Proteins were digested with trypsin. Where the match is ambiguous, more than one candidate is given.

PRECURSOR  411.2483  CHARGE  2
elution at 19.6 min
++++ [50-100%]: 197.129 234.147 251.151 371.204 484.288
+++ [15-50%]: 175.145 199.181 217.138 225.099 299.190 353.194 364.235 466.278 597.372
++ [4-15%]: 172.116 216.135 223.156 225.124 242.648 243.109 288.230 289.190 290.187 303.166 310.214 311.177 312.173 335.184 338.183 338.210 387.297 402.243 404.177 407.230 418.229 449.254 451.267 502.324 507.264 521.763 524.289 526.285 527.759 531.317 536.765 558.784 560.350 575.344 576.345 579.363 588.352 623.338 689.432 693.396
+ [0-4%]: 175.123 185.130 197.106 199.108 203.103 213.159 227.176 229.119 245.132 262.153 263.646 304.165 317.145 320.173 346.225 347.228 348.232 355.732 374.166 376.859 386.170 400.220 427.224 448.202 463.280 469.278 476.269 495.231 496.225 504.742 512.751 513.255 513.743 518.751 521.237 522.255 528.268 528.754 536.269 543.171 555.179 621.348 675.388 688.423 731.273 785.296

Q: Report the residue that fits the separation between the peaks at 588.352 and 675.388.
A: The gap is 87.036, which matches serine (S), residue mass 87.032.

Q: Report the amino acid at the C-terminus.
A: Lysine, i.e. K.

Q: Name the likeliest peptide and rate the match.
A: [Gln->pyro-Glu]-QLLLHSK, probability 99%

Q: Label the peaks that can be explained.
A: 234.147 [y2 +SK], 371.204 [y3 +H], 484.288 [y4 +L], 242.648 [y4++], 597.372 [y5 +L], 299.190 [y5++], 355.732 [y6++ +L], 225.124 [b2 +[Gln->pyro-Glu]-QL], 338.210 [b3 +L], 588.352 [b5 +LH], 675.388 [b6 +S], 216.135 [y2-H2O], 353.194 [y3-H2O], 466.278 [y4-H2O], 579.363 [y5-H2O], 290.187 [y5-H2O++], 197.129 [a2], 310.214 [a3], 402.243 [precursor-H2O++], 197.106 [HS-CO internal], 199.181 [LL-CO internal], 223.156 [LH-CO internal], 225.099 [HS internal], 227.176 [LL internal], 251.151 [LH internal], 320.173 [LHS-H2O internal], 338.183 [LHS internal], 364.235 [LLH internal], 451.267 [LLHS internal]

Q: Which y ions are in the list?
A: y2, y3, y4, y5 and y6.